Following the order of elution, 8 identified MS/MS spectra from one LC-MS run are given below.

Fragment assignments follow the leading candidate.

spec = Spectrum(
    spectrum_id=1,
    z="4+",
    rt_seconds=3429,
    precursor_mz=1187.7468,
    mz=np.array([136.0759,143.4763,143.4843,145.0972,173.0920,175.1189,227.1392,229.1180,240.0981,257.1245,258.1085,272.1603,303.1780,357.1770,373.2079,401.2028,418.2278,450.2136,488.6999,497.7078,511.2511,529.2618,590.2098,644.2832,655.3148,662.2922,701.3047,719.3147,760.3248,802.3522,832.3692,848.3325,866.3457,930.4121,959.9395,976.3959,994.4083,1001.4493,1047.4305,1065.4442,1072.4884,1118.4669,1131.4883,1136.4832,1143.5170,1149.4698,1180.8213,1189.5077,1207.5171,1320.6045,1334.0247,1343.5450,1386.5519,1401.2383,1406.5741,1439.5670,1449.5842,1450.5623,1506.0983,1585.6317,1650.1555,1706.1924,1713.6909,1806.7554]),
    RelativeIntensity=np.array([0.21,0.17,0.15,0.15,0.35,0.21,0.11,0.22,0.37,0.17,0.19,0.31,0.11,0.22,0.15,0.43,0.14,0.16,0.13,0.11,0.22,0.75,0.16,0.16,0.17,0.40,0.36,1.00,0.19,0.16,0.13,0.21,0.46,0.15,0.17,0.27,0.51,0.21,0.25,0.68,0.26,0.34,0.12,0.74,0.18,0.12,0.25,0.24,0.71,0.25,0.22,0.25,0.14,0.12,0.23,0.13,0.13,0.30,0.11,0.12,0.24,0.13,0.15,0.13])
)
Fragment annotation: y1 +R at 175.1189; y2 +Q at 303.1780; y3 +M(ox) at 450.2136; y5 +PD at 662.2922; y6 +G at 719.3147; b2 +TA at 173.0920; b3 +V at 272.1603; b4 +E at 401.2028; b5 +Q at 529.2618; b10 at 1118.4669; y5-H2O at 644.2832; y6-CH4SO at 655.3148; y6-H2O at 701.3047; y30-H2O^2+ at 1806.7554; b5-H2O at 511.2511; b22-H2O^2+ at 1334.0247; b24-H2O^2+ at 1439.5670; b26-H2O^2+ at 1585.6317; b27-NH3^2+ at 1650.1555; b28-H2O^2+ at 1713.6909; a2 at 145.0972; a4 at 373.2079; int VEQ at 357.1770; int PFDDD at 590.2098; int PNYEQQ at 760.3248; immonium Y at 136.0759
What it could be: {"TAVEQPFDDDFANDYYDEDRYDPNYEQQLAAAQMGPDM(ox)QR": "90%"}
Modified residues: oxidation on M38 | Molecular formula: C203H287N53O76S2 | Mass error: -1.7 ppm | Bonds covered: 10 of 39 | Organism: Caenorhabditis elegans | Measured neutral mass: 4746.958 Da

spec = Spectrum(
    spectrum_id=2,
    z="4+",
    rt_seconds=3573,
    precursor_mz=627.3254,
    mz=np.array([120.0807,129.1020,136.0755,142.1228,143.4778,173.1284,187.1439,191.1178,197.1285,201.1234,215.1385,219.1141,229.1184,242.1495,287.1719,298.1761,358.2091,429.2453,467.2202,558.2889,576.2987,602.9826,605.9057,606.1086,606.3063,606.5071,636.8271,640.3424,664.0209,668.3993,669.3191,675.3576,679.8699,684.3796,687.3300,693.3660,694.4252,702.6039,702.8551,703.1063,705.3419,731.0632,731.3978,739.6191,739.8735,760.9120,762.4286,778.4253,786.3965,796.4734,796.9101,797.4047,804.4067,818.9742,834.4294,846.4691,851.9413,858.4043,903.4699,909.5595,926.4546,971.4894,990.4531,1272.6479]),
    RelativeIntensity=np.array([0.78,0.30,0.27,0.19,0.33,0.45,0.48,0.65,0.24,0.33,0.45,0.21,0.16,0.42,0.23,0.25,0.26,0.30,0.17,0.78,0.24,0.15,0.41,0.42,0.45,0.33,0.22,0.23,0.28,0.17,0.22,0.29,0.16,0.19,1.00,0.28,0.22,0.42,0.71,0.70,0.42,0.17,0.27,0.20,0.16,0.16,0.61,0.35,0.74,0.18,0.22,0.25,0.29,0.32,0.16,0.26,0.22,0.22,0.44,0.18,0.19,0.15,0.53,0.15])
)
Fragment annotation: y6 at 576.2987; y7 +E at 705.3419; y8 +V at 804.4067; b2 +IT at 215.1385; b11 at 1272.6479; b11^2+ at 636.8271; b12^2+ +I at 693.3660; b14^2+ +LG at 778.4253; b15^2+ +M(ox) at 851.9413; y1-H2O at 129.1020; y3-H2O at 287.1719; y4-H2O at 358.2091; y5-H2O at 429.2453; y6-H2O at 558.2889; y7-H2O at 687.3300; y8-H2O at 786.3965; y9-H2O^2+ at 467.2202; y10-H2O at 990.4531; b2-H2O at 197.1285; b3-H2O at 298.1761; a2 at 187.1439
What it could be: {"ITTVLNM(ox)KPEEILGM(ox)VEEAAGTK": "90%"}
Modified residues: oxidation on M7 and oxidation on M15 | Molecular formula: C107H184N26O38S2 | Mass error: +0.7 ppm | Bonds covered: 7 of 22 | Organism: Caenorhabditis elegans | Measured neutral mass: 2505.272 Da

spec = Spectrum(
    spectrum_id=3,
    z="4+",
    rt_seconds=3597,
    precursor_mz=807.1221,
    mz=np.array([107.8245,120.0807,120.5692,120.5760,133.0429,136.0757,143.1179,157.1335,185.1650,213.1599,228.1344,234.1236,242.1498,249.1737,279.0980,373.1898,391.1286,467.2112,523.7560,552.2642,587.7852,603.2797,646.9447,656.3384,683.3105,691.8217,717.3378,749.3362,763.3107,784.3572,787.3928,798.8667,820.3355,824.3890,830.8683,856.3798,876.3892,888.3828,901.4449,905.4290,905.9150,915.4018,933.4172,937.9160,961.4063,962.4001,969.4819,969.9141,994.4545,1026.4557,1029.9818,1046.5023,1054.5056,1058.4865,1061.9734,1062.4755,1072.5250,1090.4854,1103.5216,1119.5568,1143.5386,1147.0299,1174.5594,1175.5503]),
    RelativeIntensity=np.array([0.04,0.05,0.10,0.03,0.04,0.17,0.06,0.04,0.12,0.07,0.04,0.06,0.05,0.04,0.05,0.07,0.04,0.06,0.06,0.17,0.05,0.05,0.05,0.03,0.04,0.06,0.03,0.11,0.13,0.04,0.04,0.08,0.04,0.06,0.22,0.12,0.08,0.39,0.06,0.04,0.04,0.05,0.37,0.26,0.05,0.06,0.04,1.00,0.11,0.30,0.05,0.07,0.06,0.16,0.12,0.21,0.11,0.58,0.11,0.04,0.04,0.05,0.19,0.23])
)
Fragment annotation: y8 at 1054.5056; y11^2+ +QAE at 691.8217; y12^2+ +D at 749.3362; y13^2+ +Y at 830.8683; y14^2+ +D at 888.3828; y15^2+ +Y at 969.9141; y15^3+ at 646.9447; y16^2+ +I at 1026.4557; y17^2+ +A at 1061.9734; y18^2+ +G at 1090.4854; y19^2+ +I at 1147.0299; b2 +VL at 213.1599; b3 +C(cam) at 373.1898; b5 +TE at 603.2797; b6 +C(cam) at 763.3107; b7 +I at 876.3892; b8 +G at 933.4172; b9 +I at 1046.5023; b10 +G at 1103.5216; b11 +A at 1174.5594; y11-NH3^2+ at 683.3105; y12-CH4SO^2+ at 717.3378; y13-CH4SO^2+ at 798.8667; y14-CH4SO^2+ at 856.3798; y15-CH4SO^2+ at 937.9160; y15-NH3^2+ at 961.4063; y16-CH4SO^2+ at 994.4545; y17-CH4SO^2+ at 1029.9818; y18-CH4SO^2+ at 1058.4865; b8-H2O at 915.4018; a2 at 185.1650; int GIG at 228.1344; int IGA at 242.1498; int YD at 279.0980; int C(cam)TE at 391.1286; immonium C(cam) at 133.0429; immonium Y at 136.0757; y17^2+ isotope at 1062.4755
What it could be: {"VLC(cam)TEC(cam)IGIGAIYDYDQAENTLREM(ox)M(ox)K": "99%"}
Modified residues: carbamidomethylation on C3, carbamidomethylation on C6, oxidation on M25 and oxidation on M26 | Molecular formula: C135H217N35O48S4 | Mass error: +2.9 ppm | Bonds covered: 15 of 26 | Organism: Caenorhabditis elegans | Measured neutral mass: 3224.459 Da

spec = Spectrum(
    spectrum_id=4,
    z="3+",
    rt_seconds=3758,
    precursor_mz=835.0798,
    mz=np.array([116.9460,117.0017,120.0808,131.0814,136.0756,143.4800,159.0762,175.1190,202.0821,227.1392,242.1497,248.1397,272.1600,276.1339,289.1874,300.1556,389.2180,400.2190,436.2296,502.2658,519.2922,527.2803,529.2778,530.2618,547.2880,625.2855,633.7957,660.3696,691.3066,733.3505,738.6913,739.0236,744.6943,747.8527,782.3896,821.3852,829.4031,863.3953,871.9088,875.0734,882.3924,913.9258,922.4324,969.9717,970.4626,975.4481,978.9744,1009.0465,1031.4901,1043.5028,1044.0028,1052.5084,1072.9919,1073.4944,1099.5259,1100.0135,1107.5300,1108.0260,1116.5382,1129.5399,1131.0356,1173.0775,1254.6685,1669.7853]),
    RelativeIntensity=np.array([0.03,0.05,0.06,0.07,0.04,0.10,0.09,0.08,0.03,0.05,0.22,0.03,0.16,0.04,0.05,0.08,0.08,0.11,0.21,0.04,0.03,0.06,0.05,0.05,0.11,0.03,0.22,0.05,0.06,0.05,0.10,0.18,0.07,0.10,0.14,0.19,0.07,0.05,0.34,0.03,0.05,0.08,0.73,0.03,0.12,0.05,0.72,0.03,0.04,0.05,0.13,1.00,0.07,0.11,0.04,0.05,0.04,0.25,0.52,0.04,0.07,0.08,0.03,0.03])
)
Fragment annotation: y1 +R at 175.1190; y3 +FN at 436.2296; y4^2+ +D at 276.1339; y7 +HGH at 882.3924; y10^2+ +NNR at 633.7957; y11^2+ +D at 691.3066; y12^2+ +L at 747.8527; y13^2+ +F at 821.3852; y14^2+ +T at 871.9088; y15^2+ +T at 922.4324; y16^2+ +L at 978.9744; y17^2+ +F at 1052.5084; y18^2+ +Q at 1116.5382; y18^3+ at 744.6943; y19^2+ +I at 1173.0775; y19^3+ at 782.3896; b2 +SA at 159.0762; b3 +I at 272.1600; b4 +Q at 400.2190; b5 +F at 547.2880; b6 +L at 660.3696; y10-NH3^2+ at 625.2855; y14-NH3^2+ at 863.3953; y15-NH3^2+ at 913.9258; y16-H2O^2+ at 969.9717; y16-NH3^2+ at 970.4626; y17-H2O^2+ at 1043.5028; y17-NH3^2+ at 1044.0028; y18-H2O^2+ at 1107.5300; b5-H2O at 529.2778; b5-NH3 at 530.2618; b19-NH3^2+ at 1099.5259; a2 at 131.0814; a5 at 519.2922; parent-NH3^3+ at 829.4031; int IQ at 242.1497; int IQF at 389.2180; immonium F at 120.0808
What it could be: {"SAIQFLTTFLDNNRHGHDFNR": "99%"}
Modified residues: none | Molecular formula: C110H163N35O33 | Mass error: +0.9 ppm | Bonds covered: 14 of 20 | Organism: Caenorhabditis elegans | Measured neutral mass: 2502.218 Da

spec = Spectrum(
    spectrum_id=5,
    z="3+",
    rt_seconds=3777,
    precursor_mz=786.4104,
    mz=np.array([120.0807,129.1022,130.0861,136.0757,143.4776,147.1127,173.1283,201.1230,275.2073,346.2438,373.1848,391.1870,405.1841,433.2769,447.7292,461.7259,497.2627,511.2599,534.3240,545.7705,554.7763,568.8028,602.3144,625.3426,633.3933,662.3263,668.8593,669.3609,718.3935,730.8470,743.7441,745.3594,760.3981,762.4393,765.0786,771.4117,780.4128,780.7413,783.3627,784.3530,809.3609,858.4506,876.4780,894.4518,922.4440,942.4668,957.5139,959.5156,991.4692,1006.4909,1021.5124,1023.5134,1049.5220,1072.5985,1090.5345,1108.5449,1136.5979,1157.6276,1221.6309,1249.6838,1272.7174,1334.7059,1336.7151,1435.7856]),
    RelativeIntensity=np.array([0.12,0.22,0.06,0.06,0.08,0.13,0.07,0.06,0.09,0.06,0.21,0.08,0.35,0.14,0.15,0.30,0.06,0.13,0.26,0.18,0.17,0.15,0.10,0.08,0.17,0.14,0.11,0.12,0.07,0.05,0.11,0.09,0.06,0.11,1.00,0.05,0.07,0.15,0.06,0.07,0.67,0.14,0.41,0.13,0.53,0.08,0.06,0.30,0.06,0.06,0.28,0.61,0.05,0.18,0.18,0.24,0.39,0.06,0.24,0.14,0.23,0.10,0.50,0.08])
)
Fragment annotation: y1 +K at 147.1127; y2 +K at 275.2073; y3 +A at 346.2438; y4 +S at 433.2769; y5 +T at 534.3240; y6 +V at 633.3933; y7 +E at 762.4393; y8 +N at 876.4780; y9 +M(ox) at 1023.5134; y10 +L at 1136.5979; y10^2+ at 568.8028; y11 +L at 1249.6838; y11^2+ at 625.3426; y12 +S at 1336.7151; y12^2+ at 668.8593; y13 +V at 1435.7856; y13^2+ at 718.3935; b6 at 662.3263; b7 +M(ox) at 809.3609; b7^2+ at 405.1841; b8 +I at 922.4440; b8^2+ at 461.7259; b9 +V at 1021.5124; b9^2+ at 511.2599; b10 +S at 1108.5449; b10^2+ at 554.7763; b11 +L at 1221.6309; b12 +L at 1334.7059; b18^2+ at 1006.4909; y1-NH3 at 130.0861; y9-CH4SO at 959.5156; y10-CH4SO at 1072.5985; y12-CH4SO at 1272.7174; b7-CH4SO at 745.3594; b8-CH4SO at 858.4506; b9-CH4SO at 957.5139; b10-H2O at 1090.5345; b10-H2O^2+ at 545.7705; b11-CH4SO at 1157.6276; b11-H2O^2+ at 602.3144; a2 at 129.1022; a8 at 894.4518; parent-CH4SO^3+ at 765.0786; parent-H2O^3+ at 780.4128; parent-NH3^3+ at 780.7413; int SL-CO at 173.1283; int SL at 201.1230; immonium Y at 136.0757; y12^2+ isotope at 669.3609
What it could be: {"GVRDYAM(ox)IVSLLM(ox)NEVTSAKK": "99%"}
Modified residues: oxidation on M7 and oxidation on M13 | Molecular formula: C101H173N27O33S2 | Mass error: -1.6 ppm | Bonds covered: 15 of 20 | Organism: Caenorhabditis elegans | Measured neutral mass: 2356.209 Da

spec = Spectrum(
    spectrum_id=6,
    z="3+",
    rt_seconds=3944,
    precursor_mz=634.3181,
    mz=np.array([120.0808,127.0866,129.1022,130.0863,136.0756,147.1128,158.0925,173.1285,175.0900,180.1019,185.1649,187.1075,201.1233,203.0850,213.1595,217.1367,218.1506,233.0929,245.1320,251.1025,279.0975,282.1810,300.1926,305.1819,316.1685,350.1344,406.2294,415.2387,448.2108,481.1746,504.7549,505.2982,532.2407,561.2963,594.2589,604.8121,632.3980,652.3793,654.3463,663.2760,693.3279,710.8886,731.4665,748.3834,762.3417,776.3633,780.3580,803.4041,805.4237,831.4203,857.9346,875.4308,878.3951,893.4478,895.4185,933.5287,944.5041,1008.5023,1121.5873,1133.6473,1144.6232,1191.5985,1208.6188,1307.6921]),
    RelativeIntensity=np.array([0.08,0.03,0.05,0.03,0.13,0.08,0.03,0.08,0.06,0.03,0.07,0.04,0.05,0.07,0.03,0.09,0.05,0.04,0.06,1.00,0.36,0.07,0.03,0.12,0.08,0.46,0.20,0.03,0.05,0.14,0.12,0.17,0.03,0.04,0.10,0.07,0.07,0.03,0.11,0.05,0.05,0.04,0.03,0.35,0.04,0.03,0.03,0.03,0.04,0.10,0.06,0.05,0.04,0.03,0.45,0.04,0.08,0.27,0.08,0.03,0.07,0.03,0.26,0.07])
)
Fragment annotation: y1 +K at 147.1128; y2 +A at 218.1506; y3 +S at 305.1819; y4 +T at 406.2294; y5 +V at 505.2982; y7 +NE at 748.3834; y8 +M(ox) at 895.4185; y8^2+ at 448.2108; y9 +L at 1008.5023; y9^2+ at 504.7549; y10 +L at 1121.5873; y10^2+ at 561.2963; y11 +S at 1208.6188; y11^2+ at 604.8121; y12 +V at 1307.6921; y12^2+ at 654.3463; y13^2+ +I at 710.8886; b2 +DY at 279.0975; b3 +A at 350.1344; b4 +M at 481.1746; b5 +I at 594.2589; b6 +V at 693.3279; b7 +S at 780.3580; b8 +L at 893.4478; y1-H2O at 129.1022; y1-NH3 at 130.0863; y2-NH3 at 201.1233; y8-CH4SO at 831.4203; y8-NH3 at 878.3951; y9-CH4SO at 944.5041; y11-CH4SO at 1144.6232; y11-NH3 at 1191.5985; b7-H2O at 762.3417; b8-H2O at 875.4308; a2 at 251.1025; int AM-CO at 175.0900; int IV-CO at 185.1649; int VS at 187.1075; int AM at 203.0850; int IV at 213.1595; int MI-CO at 217.1367; int MI at 245.1320; int IVS-H2O at 282.1810; int IVS at 300.1926; int AMI at 316.1685; int AMIV at 415.2387; immonium Y at 136.0756
What it could be: {"DYAMIVSLLM(ox)NEVTSAK": "99%"}
Modified residues: oxidation on M10 | Molecular formula: C82H137N19O28S2 | Mass error: +0.1 ppm | Bonds covered: 14 of 16 | Organism: Caenorhabditis elegans | Measured neutral mass: 1899.932 Da

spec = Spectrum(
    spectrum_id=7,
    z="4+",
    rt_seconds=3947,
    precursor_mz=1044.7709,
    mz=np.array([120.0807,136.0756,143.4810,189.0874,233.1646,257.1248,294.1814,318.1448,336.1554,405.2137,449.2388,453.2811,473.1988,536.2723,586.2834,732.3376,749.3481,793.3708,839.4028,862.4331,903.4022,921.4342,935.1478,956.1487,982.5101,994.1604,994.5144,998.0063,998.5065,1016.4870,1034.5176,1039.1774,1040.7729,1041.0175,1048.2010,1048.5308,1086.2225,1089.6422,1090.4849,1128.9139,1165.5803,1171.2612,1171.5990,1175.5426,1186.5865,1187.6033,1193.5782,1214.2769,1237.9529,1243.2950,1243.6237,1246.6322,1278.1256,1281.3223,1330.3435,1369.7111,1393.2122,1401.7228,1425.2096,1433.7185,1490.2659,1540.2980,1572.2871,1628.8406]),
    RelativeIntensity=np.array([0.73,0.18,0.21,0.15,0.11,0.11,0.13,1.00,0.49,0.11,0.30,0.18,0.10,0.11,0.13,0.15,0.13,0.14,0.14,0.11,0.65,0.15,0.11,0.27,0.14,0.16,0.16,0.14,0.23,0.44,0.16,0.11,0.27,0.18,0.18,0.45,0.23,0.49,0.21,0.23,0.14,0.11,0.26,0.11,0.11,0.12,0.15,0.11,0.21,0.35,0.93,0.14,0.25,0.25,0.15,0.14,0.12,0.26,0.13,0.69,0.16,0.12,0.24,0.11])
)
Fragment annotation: y2 +FK at 294.1814; y6 at 732.3376; y8 +GN at 903.4022; y9 +L at 1016.4870; y11 +GL at 1186.5865; y23^2+ at 1278.1256; y26^2+ +PTL at 1433.7185; y26^3+ at 956.1487; y27^2+ +L at 1490.2659; y28^3+ +Y at 1048.2010; y31^3+ +QQL at 1171.2612; y32^3+ +E at 1214.2769; y33^3+ +S at 1243.2950; b2 +ST at 189.0874; b3 +F at 336.1554; b4 +L at 449.2388; b5 +S at 536.2723; b7 +EQ at 793.3708; b8 +Q at 921.4342; b9 +L at 1034.5176; y8-CH4SO at 839.4028; y26-CH4SO^2+ at 1401.7228; y26-NH3^2+ at 1425.2096; b3-H2O at 318.1448; b28-NH3^2+ at 1572.2871; b29-NH3^2+ at 1628.8406; int QQ at 257.1248; int QLY at 405.2137; int SEQQ at 473.1988; immonium F at 120.0807; immonium Y at 136.0756; y28^3+ isotope at 1048.5308; y31^3+ isotope at 1171.5990; y33^3+ isotope at 1243.6237
What it could be: {"STFLSEQQLYLPTLGIENKPHVAFEM(ox)GLLGNSGM(ox)FFK": "90%"}
Modified residues: oxidation on M26 and oxidation on M34 | Molecular formula: C191H291N45O56S2 | Mass error: -4.9 ppm | Bonds covered: 16 of 36 | Organism: Caenorhabditis elegans | Measured neutral mass: 4175.054 Da

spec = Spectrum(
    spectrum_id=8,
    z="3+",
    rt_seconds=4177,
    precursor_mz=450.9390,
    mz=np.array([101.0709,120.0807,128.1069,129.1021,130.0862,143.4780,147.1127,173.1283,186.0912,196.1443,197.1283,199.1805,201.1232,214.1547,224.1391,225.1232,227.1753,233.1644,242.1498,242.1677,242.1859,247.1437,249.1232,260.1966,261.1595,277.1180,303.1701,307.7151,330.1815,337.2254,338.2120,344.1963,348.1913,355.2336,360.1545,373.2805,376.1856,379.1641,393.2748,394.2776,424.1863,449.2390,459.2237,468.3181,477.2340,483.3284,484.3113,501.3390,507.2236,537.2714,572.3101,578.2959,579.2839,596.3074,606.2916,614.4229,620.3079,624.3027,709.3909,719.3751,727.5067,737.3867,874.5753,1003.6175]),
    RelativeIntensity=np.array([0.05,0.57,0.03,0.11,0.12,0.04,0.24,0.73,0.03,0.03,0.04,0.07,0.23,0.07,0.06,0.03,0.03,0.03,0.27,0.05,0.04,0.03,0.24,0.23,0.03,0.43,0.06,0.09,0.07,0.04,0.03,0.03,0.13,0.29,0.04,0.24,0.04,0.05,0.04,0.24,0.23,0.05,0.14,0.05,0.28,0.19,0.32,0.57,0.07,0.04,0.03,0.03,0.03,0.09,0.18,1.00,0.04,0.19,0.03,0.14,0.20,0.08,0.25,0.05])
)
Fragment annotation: y1 +K at 147.1127; y2 +L at 260.1966; y3 +L at 373.2805; y4 +Q at 501.3390; y5 +I at 614.4229; y5^2+ at 307.7151; y6 +L at 727.5067; y7 +F at 874.5753; y8 +E at 1003.6175; b2 +TV at 201.1232; b3 +F at 348.1913; b4 +E at 477.2340; b5 +F at 624.3027; b6 +L at 737.3867; y1-H2O at 129.1021; y1-NH3 at 130.0862; y2-H2O at 242.1859; y4-H2O at 483.3284; y4-NH3 at 484.3113; b3-H2O at 330.1815; b4-H2O at 459.2237; b5-H2O at 606.2916; b6-H2O at 719.3751; a2 at 173.1283; a4 at 449.2390; a5 at 596.3074; a6 at 709.3909; int LI-CO at 199.1805; int IQ-CO at 214.1547; int LI at 227.1753; int FL-CO at 233.1644; int IQ at 242.1498; int VF at 247.1437; int FE-CO at 249.1232; int FL at 261.1595; int FE at 277.1180; int LIQ at 355.2336; int VFE at 376.1856; int FEF at 424.1863; int LIQL at 468.3181; int FEFL at 537.2714; immonium Q at 101.0709; immonium F at 120.0807
What it could be: {"TVFEFLIQLLK": "99%"}
Modified residues: none | Molecular formula: C67H107N13O16 | Mass error: -0.5 ppm | Bonds covered: 9 of 10 | Organism: Caenorhabditis elegans | Measured neutral mass: 1349.795 Da

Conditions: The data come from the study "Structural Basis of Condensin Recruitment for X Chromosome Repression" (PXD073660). organism=Caenorhabditis elegans. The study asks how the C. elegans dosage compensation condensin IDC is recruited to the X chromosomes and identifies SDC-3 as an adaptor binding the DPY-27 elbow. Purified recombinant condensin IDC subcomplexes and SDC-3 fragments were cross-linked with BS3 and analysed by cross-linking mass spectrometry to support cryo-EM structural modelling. The sample: treatment: BS3 cross-linking; dose: 0.5 mM BS3; extract: in-gel trypsin digest of cross-linked bands. The proteins underwent trypsin digestion. Acquisition was done on Orbitrap Ascend.